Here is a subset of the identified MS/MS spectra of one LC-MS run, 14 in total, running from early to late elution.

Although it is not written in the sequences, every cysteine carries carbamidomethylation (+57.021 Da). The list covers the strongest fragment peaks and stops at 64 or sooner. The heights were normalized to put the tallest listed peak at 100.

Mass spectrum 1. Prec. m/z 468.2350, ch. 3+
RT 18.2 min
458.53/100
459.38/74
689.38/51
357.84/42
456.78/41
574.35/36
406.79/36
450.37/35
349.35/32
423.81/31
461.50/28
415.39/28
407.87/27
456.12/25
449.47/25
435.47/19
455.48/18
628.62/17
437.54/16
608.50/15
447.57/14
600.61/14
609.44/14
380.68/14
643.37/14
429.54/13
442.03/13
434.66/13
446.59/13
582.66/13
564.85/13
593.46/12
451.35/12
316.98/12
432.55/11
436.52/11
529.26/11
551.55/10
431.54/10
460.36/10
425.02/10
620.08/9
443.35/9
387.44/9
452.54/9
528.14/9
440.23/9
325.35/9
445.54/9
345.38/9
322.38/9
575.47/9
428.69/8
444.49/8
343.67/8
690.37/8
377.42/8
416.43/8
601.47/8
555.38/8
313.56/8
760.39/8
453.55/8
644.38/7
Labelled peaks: 459.38 (y4), 574.35 (y5), 689.38 (y6), 345.38 (y6^2), 760.39 (y7), 529.26 (b5), 643.37 (b6), 322.38 (b6^2), 357.84 (b7^2), 415.39 (b8^2), 593.46 (b11^2), 440.23 (b4-H2O), 460.36 (y4 iso1), 575.47 (y5 iso1), 644.38 (b6 iso1), 690.37 (y6 iso1)
Plausible peptides: {"SRVDANADDQIAK": "99%"}

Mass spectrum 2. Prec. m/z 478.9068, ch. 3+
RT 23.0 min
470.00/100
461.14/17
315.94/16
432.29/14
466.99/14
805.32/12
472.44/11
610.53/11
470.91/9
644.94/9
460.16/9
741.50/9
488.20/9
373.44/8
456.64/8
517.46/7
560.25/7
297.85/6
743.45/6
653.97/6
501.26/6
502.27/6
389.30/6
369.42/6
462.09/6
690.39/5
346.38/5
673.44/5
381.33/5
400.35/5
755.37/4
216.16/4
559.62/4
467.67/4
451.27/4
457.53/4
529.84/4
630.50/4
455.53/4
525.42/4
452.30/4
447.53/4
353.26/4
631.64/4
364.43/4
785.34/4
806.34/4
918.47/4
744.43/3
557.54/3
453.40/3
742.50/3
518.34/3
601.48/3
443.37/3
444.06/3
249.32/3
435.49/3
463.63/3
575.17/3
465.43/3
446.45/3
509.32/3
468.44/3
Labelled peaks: 389.30 (y3), 517.46 (y4), 630.50 (y5), 315.94 (y5^2), 373.44 (y6^2), 488.20 (b4), 575.17 (b5), 690.39 (b6), 805.32 (b7), 918.47 (b8), 644.94 (b11^2), 470.00 (b4-H2O), 216.16 (a2), 460.16 (b8^2 or a4), 470.91 (b4-H2O iso1), 518.34 (y4 iso1), 806.34 (b7 iso1)
Plausible peptides: {"RSEDSDDIKIEK": "99%"}

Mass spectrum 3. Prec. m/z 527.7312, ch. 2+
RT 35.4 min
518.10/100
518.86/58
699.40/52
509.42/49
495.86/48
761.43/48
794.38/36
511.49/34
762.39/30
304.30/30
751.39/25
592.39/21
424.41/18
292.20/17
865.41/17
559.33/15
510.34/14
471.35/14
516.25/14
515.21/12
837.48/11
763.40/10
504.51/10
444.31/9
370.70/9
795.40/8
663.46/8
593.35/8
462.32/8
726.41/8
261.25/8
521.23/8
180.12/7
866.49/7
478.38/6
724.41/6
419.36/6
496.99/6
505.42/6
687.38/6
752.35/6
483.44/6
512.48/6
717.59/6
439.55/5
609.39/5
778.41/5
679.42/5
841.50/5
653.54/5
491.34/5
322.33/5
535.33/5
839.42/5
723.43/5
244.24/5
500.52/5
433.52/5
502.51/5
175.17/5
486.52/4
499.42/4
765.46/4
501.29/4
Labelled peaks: 175.17 (y1), 304.30 (y2), 419.36 (y3), 679.42 (y5), 794.38 (y6), 471.35 (y7^2), 261.25 (b2), 751.39 (b6), 752.35 (b6 iso1), 795.40 (y6 iso1)
Plausible peptides: {"LM[Oxidation]DM[Oxidation]LDER": "99%"}

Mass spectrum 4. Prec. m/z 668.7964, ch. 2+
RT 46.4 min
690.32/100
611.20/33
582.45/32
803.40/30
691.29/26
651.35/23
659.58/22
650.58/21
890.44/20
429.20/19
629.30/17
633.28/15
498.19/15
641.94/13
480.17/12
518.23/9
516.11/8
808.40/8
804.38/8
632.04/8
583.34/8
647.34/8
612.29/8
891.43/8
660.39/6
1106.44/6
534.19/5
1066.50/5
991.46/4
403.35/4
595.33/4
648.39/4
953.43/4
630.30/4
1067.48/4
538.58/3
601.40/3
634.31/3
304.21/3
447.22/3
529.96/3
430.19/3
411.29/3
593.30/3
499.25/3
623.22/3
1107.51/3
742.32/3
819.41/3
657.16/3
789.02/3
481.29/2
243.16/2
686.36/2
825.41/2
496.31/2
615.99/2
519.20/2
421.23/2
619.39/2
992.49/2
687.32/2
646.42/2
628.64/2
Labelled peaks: 304.21 (y2), 403.35 (y3), 518.23 (y4), 633.28 (y5), 690.32 (y6), 803.40 (y7), 890.44 (y8), 991.46 (y9), 496.31 (y9^2), 1106.44 (y10), 447.22 (b4), 534.19 (b5), 647.34 (b6), 819.41 (b8), 429.20 (b4-H2O), 516.11 (b5-H2O), 629.30 (b6-H2O), 686.36 (b7-H2O), 659.58 (precursor-H2O^2), 519.20 (y4 iso1), 630.30 (b6-H2O iso1), 634.31 (y5 iso1), 648.39 (b6 iso1), 691.29 (y6 iso1), 804.38 (y7 iso1), 891.43 (y8 iso1), 992.49 (y9 iso1), 1107.51 (y10 iso1)
Plausible peptides: {"ETDTSIGDDVER": "99%"}

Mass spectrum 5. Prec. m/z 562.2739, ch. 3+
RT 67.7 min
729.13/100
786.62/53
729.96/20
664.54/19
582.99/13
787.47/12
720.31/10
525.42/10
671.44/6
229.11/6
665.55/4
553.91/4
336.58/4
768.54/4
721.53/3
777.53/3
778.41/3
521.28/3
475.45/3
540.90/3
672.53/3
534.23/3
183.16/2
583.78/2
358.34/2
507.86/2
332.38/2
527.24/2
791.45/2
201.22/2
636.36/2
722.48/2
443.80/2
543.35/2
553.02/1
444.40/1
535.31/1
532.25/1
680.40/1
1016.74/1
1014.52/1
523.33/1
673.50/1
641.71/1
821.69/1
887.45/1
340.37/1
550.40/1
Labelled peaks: 671.44 (y6), 336.58 (y6^2), 525.42 (y9^2), 582.99 (y10^2), 664.54 (y11^2), 729.13 (y12^2), 786.62 (y13^2), 229.11 (b2), 521.28 (b4), 777.53 (y13-H2O^2), 720.31 (y12-H2O^2 or y12-NH3^2), 672.53 (y6 iso1)
Plausible peptides: {"LDEYDYSKPLEGQK": "99%"}

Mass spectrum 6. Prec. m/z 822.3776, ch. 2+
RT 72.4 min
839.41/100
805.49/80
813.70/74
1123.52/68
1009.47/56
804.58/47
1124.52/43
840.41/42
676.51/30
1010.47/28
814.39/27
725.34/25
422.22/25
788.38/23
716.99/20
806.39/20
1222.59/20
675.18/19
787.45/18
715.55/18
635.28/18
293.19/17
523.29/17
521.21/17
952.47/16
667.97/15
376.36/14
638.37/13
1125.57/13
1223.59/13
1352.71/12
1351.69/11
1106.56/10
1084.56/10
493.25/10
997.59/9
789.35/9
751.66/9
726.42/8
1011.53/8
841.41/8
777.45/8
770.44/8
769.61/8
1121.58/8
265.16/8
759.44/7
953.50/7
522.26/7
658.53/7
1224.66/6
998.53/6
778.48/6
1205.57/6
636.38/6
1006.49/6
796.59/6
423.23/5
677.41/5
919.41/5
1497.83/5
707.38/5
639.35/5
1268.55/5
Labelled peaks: 376.36 (y3), 523.29 (y4), 638.37 (y5), 725.34 (y6), 839.41 (y7), 952.47 (y8), 1009.47 (y9), 1123.52 (y10), 1222.59 (y11), 1351.69 (y12), 676.51 (y12^2), 293.19 (b2), 422.22 (b3), 521.21 (b4), 635.28 (b5), 805.49 (b7), 919.41 (b8), 1006.49 (b9), 1121.58 (b10), 1268.55 (b11), 1497.83 (b13), 707.38 (y6-H2O), 1106.56 (y10-NH3), 1205.57 (y11-NH3), 675.18 (b6-NH3), 787.45 (b7-H2O), 788.38 (b7-NH3), 265.16 (a2), 493.25 (a4), 813.70 (precursor-H2O^2), 423.23 (b3 iso1), 522.26 (b4 iso1), 636.38 (b5 iso1), 639.35 (y5 iso1), 726.42 (y6 iso1), 789.35 (b7-NH3 iso1), 806.39 (b7 iso1), 840.41 (y7 iso1), 953.50 (y8 iso1), 1010.47 (y9 iso1), 1124.52 (y10 iso1), 1223.59 (y11 iso1)
Plausible peptides: {"YEEVNGINSDFTQK": "99%"}

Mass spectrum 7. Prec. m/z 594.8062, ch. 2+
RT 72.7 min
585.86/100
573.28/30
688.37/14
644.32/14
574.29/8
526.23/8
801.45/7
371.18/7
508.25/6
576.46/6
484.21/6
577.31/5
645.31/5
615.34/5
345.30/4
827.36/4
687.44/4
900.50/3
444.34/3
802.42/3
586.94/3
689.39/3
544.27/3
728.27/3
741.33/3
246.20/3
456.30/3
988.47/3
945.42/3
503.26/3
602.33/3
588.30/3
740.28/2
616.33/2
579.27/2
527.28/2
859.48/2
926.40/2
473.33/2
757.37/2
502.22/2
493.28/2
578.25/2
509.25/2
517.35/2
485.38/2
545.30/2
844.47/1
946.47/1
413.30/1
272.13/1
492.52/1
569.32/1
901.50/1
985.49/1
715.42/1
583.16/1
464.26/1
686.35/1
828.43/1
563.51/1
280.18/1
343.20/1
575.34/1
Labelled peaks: 246.20 (y2), 345.30 (y3), 444.34 (y4), 573.28 (y5), 688.37 (y6), 801.45 (y7), 900.50 (y8), 616.33 (b5), 371.18 (b3-NH3), 484.21 (b4-NH3), 728.27 (b6-NH3), 827.36 (b7-NH3), 926.40 (b8-NH3), 588.30 (a5), 585.86 (precursor-H2O^2), 485.38 (b4-NH3 iso1), 574.29 (y5 iso1), 689.39 (y6 iso1), 802.42 (y7 iso1), 828.43 (b7-NH3 iso1), 901.50 (y8 iso1)
Plausible peptides: {"QCVIDEVVAR": "99%"}

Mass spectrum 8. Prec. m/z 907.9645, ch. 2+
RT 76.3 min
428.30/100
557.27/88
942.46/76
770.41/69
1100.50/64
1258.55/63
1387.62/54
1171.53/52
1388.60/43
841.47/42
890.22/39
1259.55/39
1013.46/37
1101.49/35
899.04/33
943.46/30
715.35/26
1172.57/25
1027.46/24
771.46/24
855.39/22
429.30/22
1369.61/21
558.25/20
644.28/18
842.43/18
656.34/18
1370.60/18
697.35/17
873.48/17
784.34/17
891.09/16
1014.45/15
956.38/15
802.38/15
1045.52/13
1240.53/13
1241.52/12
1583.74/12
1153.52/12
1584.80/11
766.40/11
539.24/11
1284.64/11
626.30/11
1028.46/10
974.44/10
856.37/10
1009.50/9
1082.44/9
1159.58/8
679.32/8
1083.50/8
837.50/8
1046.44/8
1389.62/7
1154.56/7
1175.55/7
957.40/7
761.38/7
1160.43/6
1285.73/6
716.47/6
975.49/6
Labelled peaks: 428.30 (y4), 557.27 (y5), 656.34 (y6), 770.41 (y7), 841.47 (y8), 942.46 (y9), 1013.46 (y10), 1100.50 (y11), 1171.53 (y12), 1284.64 (y13), 644.28 (b7), 715.35 (b8), 802.38 (b9), 873.48 (b10), 974.44 (b11), 1045.52 (b12), 1159.58 (b13), 1258.55 (b14), 1387.62 (b15), 1583.74 (b17), 539.24 (y5-H2O), 1153.52 (y12-H2O), 626.30 (b7-H2O), 697.35 (b8-H2O), 784.34 (b9-H2O), 855.39 (b10-H2O), 956.38 (b11-H2O), 1027.46 (b12-H2O), 1240.53 (b14-H2O), 1369.61 (b15-H2O), 899.04 (precursor-H2O^2), 429.30 (y4 iso1), 558.25 (y5 iso1), 716.47 (b8 iso1), 771.46 (y7 iso1), 842.43 (y8 iso1), 856.37 (b10-H2O iso1), 943.46 (y9 iso1), 975.49 (b11 iso1), 1014.45 (y10 iso1), 1028.46 (b12-H2O iso1), 1046.44 (b12 iso1), 1101.49 (y11 iso1), 1160.43 (b13 iso1), 1172.57 (y12 iso1), 1259.55 (b14 iso1), 1285.73 (y13 iso1), 1388.60 (b15 iso1)
Plausible peptides: {"AAADTTLASATANVEPVGR": "99%"}

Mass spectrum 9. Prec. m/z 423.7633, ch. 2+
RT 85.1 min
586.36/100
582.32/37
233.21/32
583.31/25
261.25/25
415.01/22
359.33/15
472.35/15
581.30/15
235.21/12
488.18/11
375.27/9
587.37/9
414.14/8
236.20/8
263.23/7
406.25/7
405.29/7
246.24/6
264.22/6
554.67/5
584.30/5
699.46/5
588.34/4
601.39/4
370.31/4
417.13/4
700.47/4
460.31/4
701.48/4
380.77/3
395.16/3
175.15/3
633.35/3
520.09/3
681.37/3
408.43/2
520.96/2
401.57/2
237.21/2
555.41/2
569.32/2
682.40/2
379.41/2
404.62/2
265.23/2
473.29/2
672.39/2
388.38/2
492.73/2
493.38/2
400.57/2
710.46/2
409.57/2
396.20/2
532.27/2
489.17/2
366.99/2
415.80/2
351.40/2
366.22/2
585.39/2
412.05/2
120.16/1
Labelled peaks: 175.15 (y1), 246.24 (y2), 359.33 (y3), 472.35 (y4), 586.36 (y5), 699.46 (y6), 261.25 (b2), 375.27 (b3), 488.18 (b4), 601.39 (b5), 569.32 (y5-NH3), 233.21 (a2), 460.31 (a4), 415.01 (precursor-H2O^2), 473.29 (y4 iso1), 489.17 (b4 iso1), 587.37 (y5 iso1)
Plausible peptides: {"FLNLIAR": "99%"}

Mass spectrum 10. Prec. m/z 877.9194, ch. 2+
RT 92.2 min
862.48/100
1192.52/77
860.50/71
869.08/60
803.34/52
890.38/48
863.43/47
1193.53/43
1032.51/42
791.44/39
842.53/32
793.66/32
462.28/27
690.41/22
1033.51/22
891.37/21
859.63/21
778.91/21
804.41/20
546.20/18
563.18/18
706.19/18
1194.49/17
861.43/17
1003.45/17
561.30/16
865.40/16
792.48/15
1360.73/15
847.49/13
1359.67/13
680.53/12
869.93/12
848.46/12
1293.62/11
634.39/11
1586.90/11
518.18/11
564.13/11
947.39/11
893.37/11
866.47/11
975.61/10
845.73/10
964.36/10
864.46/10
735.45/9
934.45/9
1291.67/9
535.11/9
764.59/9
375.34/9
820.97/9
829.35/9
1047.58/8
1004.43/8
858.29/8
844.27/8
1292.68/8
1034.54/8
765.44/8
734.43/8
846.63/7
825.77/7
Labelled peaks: 375.34 (y3), 462.28 (y4), 561.30 (y5), 690.41 (y6), 791.44 (y7), 862.48 (y8), 975.61 (y9), 1032.51 (y10), 1192.52 (y11), 1291.67 (y12), 563.18 (b5), 893.37 (b8), 964.36 (b9), 1293.62 (b12), 546.20 (b5-NH3), 706.19 (b6-NH3), 947.39 (b9-NH3), 865.40 (a8), 869.08 (precursor-H2O^2), 792.48 (y7 iso1), 863.43 (y8 iso1), 1033.51 (y10 iso1), 1193.53 (y11 iso1), 1292.68 (y12 iso1)
Plausible peptides: {"YGENVCGIATEVSTVR": "99%"}

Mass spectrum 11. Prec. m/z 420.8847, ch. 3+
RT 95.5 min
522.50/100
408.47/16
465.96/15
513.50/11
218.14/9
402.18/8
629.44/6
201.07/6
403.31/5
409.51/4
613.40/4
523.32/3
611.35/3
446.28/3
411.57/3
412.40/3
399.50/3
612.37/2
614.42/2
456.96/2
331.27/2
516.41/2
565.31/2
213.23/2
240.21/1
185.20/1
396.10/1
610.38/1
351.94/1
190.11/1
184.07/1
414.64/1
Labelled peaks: 408.47 (y7^2), 465.96 (y8^2), 522.50 (y9^2), 402.18 (y10^3), 218.14 (b2), 446.28 (b4), 513.50 (y9-H2O^2)
Plausible peptides: {"GCLDLHTFIGK": "99%"}

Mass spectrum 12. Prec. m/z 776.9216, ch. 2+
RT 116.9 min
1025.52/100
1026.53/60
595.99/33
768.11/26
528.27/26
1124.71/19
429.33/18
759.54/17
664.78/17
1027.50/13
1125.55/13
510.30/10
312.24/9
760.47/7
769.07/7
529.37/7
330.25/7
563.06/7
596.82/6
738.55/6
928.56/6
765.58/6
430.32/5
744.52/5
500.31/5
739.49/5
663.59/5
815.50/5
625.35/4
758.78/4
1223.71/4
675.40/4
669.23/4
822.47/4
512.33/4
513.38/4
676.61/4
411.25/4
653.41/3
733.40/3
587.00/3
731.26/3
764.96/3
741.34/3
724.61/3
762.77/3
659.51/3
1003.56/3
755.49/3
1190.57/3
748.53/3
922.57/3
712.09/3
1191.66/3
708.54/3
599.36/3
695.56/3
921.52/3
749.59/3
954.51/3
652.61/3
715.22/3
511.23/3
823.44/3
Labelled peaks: 708.54 (y6), 765.58 (y7), 928.56 (y8), 1025.52 (y9), 1124.71 (y10), 1223.71 (y11), 330.25 (b3), 429.33 (b4), 528.27 (b5), 625.35 (b6), 748.53 (y7-NH3), 312.24 (b3-H2O), 411.25 (b4-H2O), 510.30 (b5-H2O), 500.31 (a5), 768.11 (precursor-H2O^2), 430.32 (b4 iso1), 511.23 (b5-H2O iso1), 529.37 (b5 iso1), 1026.53 (y9 iso1), 1125.55 (y10 iso1)
Plausible peptides: {"DTIVVPYGGYSIIR": "99%"}

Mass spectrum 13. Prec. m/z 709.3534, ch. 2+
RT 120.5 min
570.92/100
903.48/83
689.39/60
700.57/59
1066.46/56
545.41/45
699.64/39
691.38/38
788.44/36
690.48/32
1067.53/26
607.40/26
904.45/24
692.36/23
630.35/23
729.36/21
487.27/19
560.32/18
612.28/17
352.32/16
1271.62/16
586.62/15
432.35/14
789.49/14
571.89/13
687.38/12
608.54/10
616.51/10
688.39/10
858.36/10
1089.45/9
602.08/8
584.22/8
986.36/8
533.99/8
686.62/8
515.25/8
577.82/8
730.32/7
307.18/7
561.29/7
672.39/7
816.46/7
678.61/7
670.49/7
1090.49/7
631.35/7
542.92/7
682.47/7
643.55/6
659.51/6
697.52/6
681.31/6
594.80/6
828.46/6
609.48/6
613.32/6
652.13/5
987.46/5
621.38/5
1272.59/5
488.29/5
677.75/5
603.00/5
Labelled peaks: 432.35 (y4), 560.32 (y5), 689.39 (y6), 788.44 (y7), 903.48 (y8), 1066.46 (y9), 533.99 (y9^2), 607.40 (y10^2), 352.32 (b3), 515.25 (b4), 630.35 (b5), 729.36 (b6), 858.36 (b7), 986.36 (b8), 1271.62 (b11), 672.39 (y6-NH3), 612.28 (b5-H2O), 487.27 (a4), 700.57 (precursor-H2O^2), 561.29 (y5 iso1), 613.32 (b5-H2O iso1), 631.35 (b5 iso1), 690.48 (y6 iso1), 730.32 (b6 iso1), 789.49 (y7 iso1), 904.45 (y8 iso1), 987.46 (b8 iso1), 1067.53 (y9 iso1), 1272.59 (b11 iso1)
Plausible peptides: {"FGFYDVEQSVVK": "99%"}

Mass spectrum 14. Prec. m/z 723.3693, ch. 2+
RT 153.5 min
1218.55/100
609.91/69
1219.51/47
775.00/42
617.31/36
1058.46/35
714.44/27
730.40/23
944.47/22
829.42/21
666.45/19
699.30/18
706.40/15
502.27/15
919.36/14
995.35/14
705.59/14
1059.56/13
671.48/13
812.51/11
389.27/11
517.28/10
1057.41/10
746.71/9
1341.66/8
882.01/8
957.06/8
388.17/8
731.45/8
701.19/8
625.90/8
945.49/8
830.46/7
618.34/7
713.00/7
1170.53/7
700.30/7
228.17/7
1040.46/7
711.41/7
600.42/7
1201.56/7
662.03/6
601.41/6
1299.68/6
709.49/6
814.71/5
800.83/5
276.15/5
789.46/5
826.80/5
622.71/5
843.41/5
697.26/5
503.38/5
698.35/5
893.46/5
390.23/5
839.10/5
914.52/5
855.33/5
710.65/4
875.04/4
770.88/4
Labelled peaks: 276.15 (y2), 389.27 (y3), 730.40 (y6), 1058.46 (y9), 1218.55 (y10), 609.91 (y10^2), 666.45 (y11^2), 228.17 (b2), 388.17 (b3), 1057.41 (b9), 1170.53 (b10), 1299.68 (b11), 1201.56 (y10-NH3), 699.30 (b6-NH3), 502.27 (y4 or b4), 617.31 (y5 or b5), 812.51 (y7-NH3 or b7-NH3), 829.42 (y7 or b7), 944.47 (y8 or b8), 714.44 (precursor-H2O^2), 700.30 (b6-NH3 iso1), 731.45 (y6 iso1), 1059.56 (y9 iso1), 1219.51 (y10 iso1)
Plausible peptides: {"NICNDVLDLLEK": "99%"}

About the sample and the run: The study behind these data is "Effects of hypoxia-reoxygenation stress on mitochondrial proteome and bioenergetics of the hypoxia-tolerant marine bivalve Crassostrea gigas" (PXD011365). Sample source (organism): Magallana gigas. Sample details: material: gill mitochondria; extract: phosphoprotein-enriched mitochondrial proteins. The digestion used trypsin. Fragmentation mode: CID. The fragment scans are low resolution (about ±0.5 m/z).